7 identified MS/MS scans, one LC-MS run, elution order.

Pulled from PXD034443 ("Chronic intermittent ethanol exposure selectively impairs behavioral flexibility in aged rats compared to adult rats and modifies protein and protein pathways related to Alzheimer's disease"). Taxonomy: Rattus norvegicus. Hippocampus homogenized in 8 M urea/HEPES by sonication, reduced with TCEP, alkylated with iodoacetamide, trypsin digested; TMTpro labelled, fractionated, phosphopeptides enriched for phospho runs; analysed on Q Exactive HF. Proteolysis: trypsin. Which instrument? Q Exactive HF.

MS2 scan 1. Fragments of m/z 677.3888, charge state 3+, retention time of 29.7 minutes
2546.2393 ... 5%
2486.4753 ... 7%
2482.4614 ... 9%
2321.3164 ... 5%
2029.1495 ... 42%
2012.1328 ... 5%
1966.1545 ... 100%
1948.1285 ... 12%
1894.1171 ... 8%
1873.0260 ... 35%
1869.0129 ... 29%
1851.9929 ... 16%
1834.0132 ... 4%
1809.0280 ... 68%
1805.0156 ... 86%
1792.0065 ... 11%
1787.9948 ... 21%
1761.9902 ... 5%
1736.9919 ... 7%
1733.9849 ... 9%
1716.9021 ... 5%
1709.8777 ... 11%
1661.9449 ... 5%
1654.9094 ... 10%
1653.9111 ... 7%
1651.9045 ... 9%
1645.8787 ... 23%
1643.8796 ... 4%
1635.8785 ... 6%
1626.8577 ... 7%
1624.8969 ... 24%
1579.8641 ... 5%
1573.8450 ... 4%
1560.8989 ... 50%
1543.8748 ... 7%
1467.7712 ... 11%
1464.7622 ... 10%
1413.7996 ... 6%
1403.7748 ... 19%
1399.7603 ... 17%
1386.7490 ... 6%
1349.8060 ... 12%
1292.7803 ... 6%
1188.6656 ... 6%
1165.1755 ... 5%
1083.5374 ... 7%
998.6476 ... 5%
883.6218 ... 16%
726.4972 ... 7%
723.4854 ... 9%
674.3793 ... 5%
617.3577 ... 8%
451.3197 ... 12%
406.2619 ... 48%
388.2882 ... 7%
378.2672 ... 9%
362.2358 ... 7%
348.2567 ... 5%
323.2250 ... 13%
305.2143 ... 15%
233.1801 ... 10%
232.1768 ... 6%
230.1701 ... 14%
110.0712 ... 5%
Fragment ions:
y1 +K[TMTpro] 451.3197
y2 +K[TMTpro] 883.6218
y3 +D 998.6476
y7 1413.7996
y9 +PN 1624.8969
b1 +[TMTpro]-T 406.2619
b3 +PN 617.3577
b4 +G 674.3793
y6-CH4SO 1292.7803
y7-CH4SO 1349.8060
y9-CH4SO 1560.8989
b8-CH4SO 1083.5374
a1 378.2672
tag ion 305.2143
Top candidate: [TMTpro]-TPNGPNM[Oxidation]DK[TMTpro]K[TMTpro]
P(correct): 0.90
Also possible: none in contention
Theoretical neutral mass: 2029.1448 Da; From protein: Heat shock protein 105 kDa (Hsph1, Q66HA8); Stretches of unproven order: P2-N3, P5-M7

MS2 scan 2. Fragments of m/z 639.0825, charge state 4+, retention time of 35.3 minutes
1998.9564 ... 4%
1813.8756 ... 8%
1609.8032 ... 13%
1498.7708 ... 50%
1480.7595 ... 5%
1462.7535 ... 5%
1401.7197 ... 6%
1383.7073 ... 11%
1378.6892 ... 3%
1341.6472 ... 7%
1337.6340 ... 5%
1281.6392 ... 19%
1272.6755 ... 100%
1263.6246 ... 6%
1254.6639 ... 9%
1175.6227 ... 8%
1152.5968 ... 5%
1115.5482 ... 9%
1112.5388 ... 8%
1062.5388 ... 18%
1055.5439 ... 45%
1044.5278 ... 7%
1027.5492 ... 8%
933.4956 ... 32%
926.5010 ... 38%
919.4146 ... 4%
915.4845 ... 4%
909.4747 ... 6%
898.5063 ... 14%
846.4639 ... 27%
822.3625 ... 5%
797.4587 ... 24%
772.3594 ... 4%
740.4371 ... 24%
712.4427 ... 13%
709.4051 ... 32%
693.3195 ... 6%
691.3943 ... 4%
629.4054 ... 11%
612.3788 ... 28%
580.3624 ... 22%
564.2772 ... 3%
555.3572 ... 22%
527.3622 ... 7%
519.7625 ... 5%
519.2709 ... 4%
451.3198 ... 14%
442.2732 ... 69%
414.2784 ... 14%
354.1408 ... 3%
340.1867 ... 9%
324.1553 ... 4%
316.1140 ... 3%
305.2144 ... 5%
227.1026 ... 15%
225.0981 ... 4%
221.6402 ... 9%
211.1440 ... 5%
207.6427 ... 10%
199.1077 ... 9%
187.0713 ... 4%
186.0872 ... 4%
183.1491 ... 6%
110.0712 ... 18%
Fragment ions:
y1 +K[TMTpro] 451.3198
y2 +E 580.3624
y3 +E 709.4051
y4 +H 846.4639
y5 +S 933.4956
y6 +E 1062.5388
y7 +L 1175.6227
y8 +P 1272.6755
y9 +E 1401.7197
y10 +P 1498.7708
y13 +GEE 1813.8756
y15 +GQ 1998.9564
b1 +[TMTpro]-H 442.2732
b1++ 221.6402
b2 +I 555.3572
b3 +G 612.3788
b4 +Q 740.4371
b5 +G 797.4587
b6 +E 926.5010
b7 +E 1055.5439
b8 +P 1152.5968
b9 +E 1281.6392
b10 +P 1378.6892
y3-H2O 691.3943
y5-H2O 915.4845
y6-H2O 1044.5278
y8-H2O 1254.6639
y9-H2O 1383.7073
y10-H2O 1480.7595
y11-H2O 1609.8032
b6-NH3 909.4747
b7-H2O++ 519.2709
b7-NH3++ 519.7625
b9-H2O 1263.6246
a1 414.2784
a2 527.3622
a4 712.4427
a6 898.5063
a7 1027.5492
internal PL-CO 183.1491
internal GQ 186.0872
internal GE 187.0713
internal EP-CO 199.1077
internal PL 211.1440
internal SH 225.0981
internal EP 227.1026
internal GEE 316.1140
internal PEP 324.1553
internal EPL 340.1867
internal ESH 354.1408
internal PLESH 564.2772
internal PLESHE 693.3195
immonium H 110.0712
tag ion 305.2144
Top candidate: [TMTpro]-HIGQGEEPEPLESHEEK[TMTpro]
P(correct): 0.99
Also possible: none in contention
Theoretical neutral mass: 2552.3004 Da; From protein: Capping protein inhibiting regulator of actin dynamics (Cracd, A0ABK0LCY4); Stretches of unproven order: none

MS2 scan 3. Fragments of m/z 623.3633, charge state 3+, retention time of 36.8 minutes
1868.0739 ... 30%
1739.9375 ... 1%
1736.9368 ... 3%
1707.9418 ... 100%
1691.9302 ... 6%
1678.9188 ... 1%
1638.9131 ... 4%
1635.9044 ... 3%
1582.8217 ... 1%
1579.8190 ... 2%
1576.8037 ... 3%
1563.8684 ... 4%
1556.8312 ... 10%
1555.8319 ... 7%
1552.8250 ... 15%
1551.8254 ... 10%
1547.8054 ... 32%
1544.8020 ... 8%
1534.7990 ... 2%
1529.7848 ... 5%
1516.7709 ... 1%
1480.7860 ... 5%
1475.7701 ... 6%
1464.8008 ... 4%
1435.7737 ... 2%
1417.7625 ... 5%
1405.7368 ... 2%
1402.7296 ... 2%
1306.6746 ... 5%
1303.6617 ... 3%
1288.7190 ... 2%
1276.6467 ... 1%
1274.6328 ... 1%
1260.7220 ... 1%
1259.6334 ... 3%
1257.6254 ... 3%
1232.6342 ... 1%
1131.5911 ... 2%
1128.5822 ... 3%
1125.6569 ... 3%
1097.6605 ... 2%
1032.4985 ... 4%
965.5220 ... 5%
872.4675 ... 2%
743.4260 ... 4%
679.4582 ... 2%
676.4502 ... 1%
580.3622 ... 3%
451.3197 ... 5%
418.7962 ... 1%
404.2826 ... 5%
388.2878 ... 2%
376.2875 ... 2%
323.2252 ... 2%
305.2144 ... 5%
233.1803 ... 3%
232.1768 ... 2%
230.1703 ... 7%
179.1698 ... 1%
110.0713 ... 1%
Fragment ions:
y1 +K[TMTpro] 451.3197
y2 +E 580.3622
y3 +Y 743.4260
y4 +E 872.4675
y5 +C[Carbamidomethyl] 1032.4985
y6 +K[TMTpro] 1464.8008
b1 +[TMTpro]-V 404.2826
b2++ +K[TMTpro] 418.7962
b4 +C[Carbamidomethyl]E 1125.6569
b5 +Y 1288.7190
b6 +E 1417.7625
a1 376.2875
a4 1097.6605
a5 1260.7220
precursor 1868.0739
tag ion 305.2144
Top candidate: [TMTpro]-VK[TMTpro]C[Carbamidomethyl]EYEK[TMTpro]
P(correct): 0.90
Also possible: none in contention
Theoretical neutral mass: 1867.0695 Da; Stretches of unproven order: none

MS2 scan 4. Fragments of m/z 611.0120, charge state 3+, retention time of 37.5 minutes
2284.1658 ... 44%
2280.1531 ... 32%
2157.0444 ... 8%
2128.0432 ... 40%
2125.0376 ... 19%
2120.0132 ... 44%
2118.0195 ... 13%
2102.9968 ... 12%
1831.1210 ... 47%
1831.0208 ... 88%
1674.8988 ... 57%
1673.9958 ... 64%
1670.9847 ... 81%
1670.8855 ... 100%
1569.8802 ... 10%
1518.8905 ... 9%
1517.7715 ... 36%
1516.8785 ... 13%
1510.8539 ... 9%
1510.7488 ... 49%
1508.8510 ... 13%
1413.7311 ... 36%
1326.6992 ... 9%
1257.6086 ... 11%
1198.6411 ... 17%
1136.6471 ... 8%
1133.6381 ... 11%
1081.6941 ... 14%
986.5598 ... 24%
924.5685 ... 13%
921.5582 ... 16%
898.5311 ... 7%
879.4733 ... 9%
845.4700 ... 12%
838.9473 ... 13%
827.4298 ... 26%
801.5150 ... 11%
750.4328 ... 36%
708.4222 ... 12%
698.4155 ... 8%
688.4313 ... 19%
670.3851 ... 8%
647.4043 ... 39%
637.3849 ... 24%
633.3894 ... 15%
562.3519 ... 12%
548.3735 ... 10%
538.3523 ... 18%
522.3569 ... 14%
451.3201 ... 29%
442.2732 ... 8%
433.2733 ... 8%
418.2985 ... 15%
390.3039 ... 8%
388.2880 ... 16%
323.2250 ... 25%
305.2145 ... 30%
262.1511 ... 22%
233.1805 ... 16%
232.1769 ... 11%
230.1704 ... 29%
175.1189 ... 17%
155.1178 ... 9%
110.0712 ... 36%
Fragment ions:
y1 +R 175.1189
y2 +S 262.1511
y5 +K[TMTpro]YE 986.5598
y7 +PD 1198.6411
y9 +GA 1326.6992
y10 +S 1413.7311
b1 +[TMTpro]-I 418.2985
b3 +SG 562.3519
b4 +A 633.3894
b6 +PD 845.4700
b9 +K[TMTpro]YE 1569.8802
a1 390.3039
precursor 1831.0208
tag ion 305.2145
Top candidate: [TMTpro]-ISGAPDK[TMTpro]YESR
P(correct): 0.90
Also possible: none in contention
Theoretical neutral mass: 1830.0133 Da; Stretches of unproven order: P5-D6, K7-E9

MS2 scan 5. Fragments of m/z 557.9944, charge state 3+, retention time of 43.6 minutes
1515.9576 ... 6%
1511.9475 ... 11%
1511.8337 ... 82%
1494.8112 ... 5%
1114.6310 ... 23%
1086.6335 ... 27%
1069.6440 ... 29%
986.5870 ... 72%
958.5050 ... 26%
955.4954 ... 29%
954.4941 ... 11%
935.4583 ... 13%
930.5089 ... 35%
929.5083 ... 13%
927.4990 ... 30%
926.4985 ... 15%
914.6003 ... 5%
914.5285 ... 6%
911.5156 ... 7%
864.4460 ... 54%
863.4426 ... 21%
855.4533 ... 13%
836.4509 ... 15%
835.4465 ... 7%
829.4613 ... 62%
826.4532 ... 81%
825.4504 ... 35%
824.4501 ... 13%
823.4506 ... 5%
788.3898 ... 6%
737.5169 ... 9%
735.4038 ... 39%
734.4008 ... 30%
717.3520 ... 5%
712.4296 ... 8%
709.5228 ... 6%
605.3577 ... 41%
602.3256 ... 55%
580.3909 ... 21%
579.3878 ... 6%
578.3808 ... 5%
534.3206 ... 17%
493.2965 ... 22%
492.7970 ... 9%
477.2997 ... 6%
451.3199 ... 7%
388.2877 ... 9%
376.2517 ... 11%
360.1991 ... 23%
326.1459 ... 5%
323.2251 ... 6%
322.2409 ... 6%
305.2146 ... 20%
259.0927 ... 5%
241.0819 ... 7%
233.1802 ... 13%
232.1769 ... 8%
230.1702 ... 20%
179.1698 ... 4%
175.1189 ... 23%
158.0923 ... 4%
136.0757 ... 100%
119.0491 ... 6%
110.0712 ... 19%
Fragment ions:
y1 +R 175.1189
y3 +GQ 360.1991
y5 +LE 602.3256
y6 +D 717.3520
y7 +A 788.3898
y8 +F 935.4583
b1 +[TMTpro]-K[TMTpro] 737.5169
y1-NH3 158.0923
a1 709.5228
tag ion 305.2146
Top candidate: [TMTpro]-K[TMTpro]FADLEGQR
P(correct): 0.90
Also possible: none in contention
Theoretical neutral mass: 1670.9601 Da; From protein: Neuron-specific vesicular protein calcyon (Caly, P58821); Stretches of unproven order: L5-E6, G7-Q8

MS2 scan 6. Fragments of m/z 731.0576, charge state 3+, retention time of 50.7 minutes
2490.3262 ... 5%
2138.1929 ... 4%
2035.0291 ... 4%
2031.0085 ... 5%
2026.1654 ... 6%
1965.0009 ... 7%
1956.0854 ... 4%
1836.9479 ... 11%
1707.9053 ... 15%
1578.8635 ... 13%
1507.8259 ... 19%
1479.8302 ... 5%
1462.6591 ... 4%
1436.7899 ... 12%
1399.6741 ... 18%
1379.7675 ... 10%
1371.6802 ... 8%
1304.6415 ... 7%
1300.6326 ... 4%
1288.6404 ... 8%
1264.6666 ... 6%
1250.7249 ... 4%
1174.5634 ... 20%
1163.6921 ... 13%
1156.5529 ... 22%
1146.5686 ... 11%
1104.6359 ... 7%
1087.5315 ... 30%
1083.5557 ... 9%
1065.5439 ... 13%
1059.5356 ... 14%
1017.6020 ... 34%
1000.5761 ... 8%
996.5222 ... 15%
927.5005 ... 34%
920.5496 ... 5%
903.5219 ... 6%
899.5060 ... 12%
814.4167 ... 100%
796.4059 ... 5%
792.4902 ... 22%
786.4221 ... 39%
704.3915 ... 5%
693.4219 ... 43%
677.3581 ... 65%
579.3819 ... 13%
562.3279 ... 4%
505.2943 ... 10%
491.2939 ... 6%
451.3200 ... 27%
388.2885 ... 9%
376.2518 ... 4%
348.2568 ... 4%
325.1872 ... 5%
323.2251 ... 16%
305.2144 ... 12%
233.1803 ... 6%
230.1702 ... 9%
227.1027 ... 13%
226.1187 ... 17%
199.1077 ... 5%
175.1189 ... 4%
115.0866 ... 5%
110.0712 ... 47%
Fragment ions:
y1 +K[TMTpro] 451.3200
y2 +Q 579.3819
y3 +N 693.4219
y4 +V 792.4902
y5 +Q 920.5496
y6 +P 1017.6020
y7 +S 1104.6359
y8 +C[Carbamidomethyl] 1264.6666
b1 +[TMTpro]-W 491.2939
b2 +A 562.3279
b3 +D 677.3581
b4 +H 814.4167
b5 +L 927.5005
b6 +C[Carbamidomethyl] 1087.5315
b7 +S 1174.5634
b9 +PQ 1399.6741
y5-NH3 903.5219
y6-NH3 1000.5761
b4-H2O 796.4059
b7-H2O 1156.5529
a4 786.4221
a5 899.5060
a6 1059.5356
a7 1146.5686
a9 1371.6802
internal PQ 226.1187
internal PQV 325.1872
immonium H 110.0712
tag ion 305.2144
Top candidate: [TMTpro]-WADHLC[Carbamidomethyl]SPQVNQK[TMTpro]
P(correct): 0.99
Also possible: none in contention
Theoretical neutral mass: 2190.1501 Da; Stretches of unproven order: none

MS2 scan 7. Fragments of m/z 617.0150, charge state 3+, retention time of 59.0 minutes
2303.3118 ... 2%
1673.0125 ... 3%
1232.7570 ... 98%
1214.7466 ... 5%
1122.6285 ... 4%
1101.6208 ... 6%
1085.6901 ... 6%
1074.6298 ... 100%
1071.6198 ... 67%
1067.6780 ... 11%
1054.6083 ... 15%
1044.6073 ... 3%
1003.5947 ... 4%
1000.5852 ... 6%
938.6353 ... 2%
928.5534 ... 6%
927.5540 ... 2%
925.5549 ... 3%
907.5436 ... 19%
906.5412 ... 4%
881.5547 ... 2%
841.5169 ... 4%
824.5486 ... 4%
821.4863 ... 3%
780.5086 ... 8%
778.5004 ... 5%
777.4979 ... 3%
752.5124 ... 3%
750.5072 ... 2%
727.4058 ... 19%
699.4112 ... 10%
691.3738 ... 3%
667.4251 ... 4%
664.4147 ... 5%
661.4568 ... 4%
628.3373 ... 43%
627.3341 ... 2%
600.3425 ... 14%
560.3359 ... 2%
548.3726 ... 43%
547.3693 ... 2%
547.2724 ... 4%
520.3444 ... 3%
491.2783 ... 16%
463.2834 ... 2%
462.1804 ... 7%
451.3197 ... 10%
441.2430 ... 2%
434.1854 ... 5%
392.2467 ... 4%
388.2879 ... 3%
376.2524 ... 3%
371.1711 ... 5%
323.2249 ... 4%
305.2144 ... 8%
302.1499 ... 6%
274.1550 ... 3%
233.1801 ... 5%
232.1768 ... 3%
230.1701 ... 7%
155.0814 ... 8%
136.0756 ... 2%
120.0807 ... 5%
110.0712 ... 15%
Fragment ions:
y1 +K[TMTpro] 451.3197
y2 +P 548.3726
y3 +L 661.4568
y4 +C[Carbamidomethyl] 821.4863
y7 +PGF 1122.6285
b2 +[TMTpro]-GE 491.2783
b3 +H 628.3373
b4 +V 727.4058
b6++ +PG 441.2430
a2 463.2834
a3 600.3425
a4 699.4112
internal PGF 302.1499
internal PGFC[Carbamidomethyl] 462.1804
immonium H 110.0712
immonium F 120.0807
tag ion 305.2144
Top candidate: [TMTpro]-GEHVPGFC[Carbamidomethyl]LPK[TMTpro]
P(correct): 0.99
Also possible: none in contention
Theoretical neutral mass: 1848.0213 Da; Stretches of unproven order: G1-E2, P5-G6